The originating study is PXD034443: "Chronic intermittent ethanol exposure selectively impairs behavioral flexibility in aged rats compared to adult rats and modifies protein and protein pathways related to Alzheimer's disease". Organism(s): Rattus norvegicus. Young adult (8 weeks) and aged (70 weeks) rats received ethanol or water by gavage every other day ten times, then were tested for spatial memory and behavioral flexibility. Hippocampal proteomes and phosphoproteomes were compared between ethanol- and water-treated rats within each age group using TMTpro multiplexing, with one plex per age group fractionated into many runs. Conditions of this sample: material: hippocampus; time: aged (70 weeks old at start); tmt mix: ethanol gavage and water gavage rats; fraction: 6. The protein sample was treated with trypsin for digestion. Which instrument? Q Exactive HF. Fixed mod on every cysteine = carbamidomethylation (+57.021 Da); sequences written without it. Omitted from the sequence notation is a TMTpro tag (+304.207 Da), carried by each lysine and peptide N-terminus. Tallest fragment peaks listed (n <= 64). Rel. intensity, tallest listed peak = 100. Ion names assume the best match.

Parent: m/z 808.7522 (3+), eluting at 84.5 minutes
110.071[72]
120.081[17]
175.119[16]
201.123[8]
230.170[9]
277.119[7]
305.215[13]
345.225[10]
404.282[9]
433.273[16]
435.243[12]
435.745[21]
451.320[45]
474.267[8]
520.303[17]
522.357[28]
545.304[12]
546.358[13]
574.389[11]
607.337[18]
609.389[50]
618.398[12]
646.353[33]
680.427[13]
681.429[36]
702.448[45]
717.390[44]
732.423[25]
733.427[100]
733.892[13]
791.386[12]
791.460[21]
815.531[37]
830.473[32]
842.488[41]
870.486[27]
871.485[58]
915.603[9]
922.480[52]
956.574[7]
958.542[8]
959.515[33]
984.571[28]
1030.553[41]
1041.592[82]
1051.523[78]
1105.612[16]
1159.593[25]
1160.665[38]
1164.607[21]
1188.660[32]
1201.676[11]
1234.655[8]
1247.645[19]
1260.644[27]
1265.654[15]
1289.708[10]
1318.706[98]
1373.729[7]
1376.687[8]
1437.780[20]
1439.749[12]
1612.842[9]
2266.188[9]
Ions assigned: 175.119 is y1 +R; 345.225 is y3 +AV; 474.267 is y4 +E; 545.304 is y5 +A; 646.353 is y6 +T; 717.390 is y7 +A; 830.473 is y8 +L; 959.515 is y9 +E; 1030.553 is y10 +A; 1159.593 is y11 +E; 1260.644 is y12 +T; 1373.729 is y13 +L; 520.303 is b3 +GSA; 607.337 is b4 +S; 922.480 is b7 +SDL; 1051.523 is b8 +E; 1164.607 is b9 +L; 1265.654 is b10 +T; 791.386 is b6-H2O; 1247.645 is b10-H2O; 1376.687 is b11-H2O; 305.215 is intact tag
Leading candidate: GSASSDLELTEAELATAEAVR
Assignment confidence: 0.98
Could also be: none
PTMs: only the fixed ones
Calculated monoisotopic mass: 2423.2352 Da
Error: -0.2 ppm
Explained intensity: 32%
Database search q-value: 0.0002
Observed mass: 2423.235 Da